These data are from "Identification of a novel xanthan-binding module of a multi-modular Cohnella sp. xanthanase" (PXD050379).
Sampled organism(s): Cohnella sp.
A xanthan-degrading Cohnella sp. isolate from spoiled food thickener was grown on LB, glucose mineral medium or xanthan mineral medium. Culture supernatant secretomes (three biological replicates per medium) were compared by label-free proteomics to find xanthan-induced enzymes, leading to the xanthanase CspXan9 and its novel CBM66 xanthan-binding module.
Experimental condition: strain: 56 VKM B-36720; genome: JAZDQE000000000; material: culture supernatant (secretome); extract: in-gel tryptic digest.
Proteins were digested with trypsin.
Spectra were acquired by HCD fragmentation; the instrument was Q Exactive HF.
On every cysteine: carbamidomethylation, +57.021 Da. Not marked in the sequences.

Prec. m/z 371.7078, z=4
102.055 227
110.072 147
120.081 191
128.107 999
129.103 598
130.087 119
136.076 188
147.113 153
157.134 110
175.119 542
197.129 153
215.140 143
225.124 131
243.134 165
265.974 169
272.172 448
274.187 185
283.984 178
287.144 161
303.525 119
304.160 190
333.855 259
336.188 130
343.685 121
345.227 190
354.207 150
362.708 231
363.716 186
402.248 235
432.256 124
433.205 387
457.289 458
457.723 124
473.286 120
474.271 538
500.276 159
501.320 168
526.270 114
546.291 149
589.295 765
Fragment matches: immonium E 102.055 | immonium H 110.072 | immonium Y 136.076 | y(1) 175.119 | y(2) 272.172 | y(4) 457.289 | b(8)++ 457.723
Peptide call: DKHGYLEALGKPR, probability 0.90
Modified residues: none
Error: +5.2 ppm
Intensity explained: 22%
From protein: Flotillin family protein (KB449_15910, A0ABT6TI35)